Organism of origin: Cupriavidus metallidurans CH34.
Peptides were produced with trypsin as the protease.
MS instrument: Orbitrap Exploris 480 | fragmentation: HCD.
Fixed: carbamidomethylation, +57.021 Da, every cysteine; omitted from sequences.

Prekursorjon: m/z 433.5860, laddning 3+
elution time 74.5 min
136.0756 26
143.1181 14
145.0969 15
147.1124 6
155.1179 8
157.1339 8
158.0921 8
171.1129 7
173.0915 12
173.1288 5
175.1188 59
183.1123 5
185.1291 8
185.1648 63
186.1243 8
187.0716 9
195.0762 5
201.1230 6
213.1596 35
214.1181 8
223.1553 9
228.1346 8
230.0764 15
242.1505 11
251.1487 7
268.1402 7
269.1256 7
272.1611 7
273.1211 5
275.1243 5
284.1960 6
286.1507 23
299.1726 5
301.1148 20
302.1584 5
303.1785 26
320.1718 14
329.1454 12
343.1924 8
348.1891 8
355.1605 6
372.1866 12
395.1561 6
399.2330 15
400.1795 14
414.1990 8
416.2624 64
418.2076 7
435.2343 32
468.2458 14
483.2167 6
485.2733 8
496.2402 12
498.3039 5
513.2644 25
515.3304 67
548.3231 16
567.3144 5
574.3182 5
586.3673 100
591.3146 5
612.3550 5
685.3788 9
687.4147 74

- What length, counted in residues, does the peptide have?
  It has 12 residues.

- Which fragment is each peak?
  175.12 y1, 303.18 y2, 416.26 y3, 515.33 y4, 586.37 y5, 687.41 y6, 213.16 b2, 284.20 b3, 513.26 b5, 158.09 y1-NH3, 286.15 y2-NH3, 399.23 y3-NH3, 498.30 y4-NH3, 496.24 b5-NH3, 185.16 a2, 485.27 a5, 143.12 int. AV-CO, 145.10 int. TA-CO, 157.13 int. LA-CO, 171.11 int. AV, 173.09 int. TA, 173.13 int. VT-CO, 183.11 int. VT-H2O, 185.13 int. LA, 186.12 int. NV-CO, 187.07 int. AD, 201.12 int. VT, 214.12 int. NV, 230.08 int. DN, 242.15 int. IQ, 272.16 int. VTA, 301.11 int. ADN, 329.15 int. DNV, 400.18 int. ADNV, 414.20 int. LADN

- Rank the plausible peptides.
  VLADNVTAVIQR
How sure: secure

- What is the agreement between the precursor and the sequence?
  theoretical_mz=433.5857; error=+0.6 ppm.

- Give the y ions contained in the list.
  y1, y2, y3, y4, y5 and y6.

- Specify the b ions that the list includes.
  b2, b3 and b5.

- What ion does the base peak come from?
  m/z 586.3673: y5, the last 5 residues (AVIQR), charge 1+.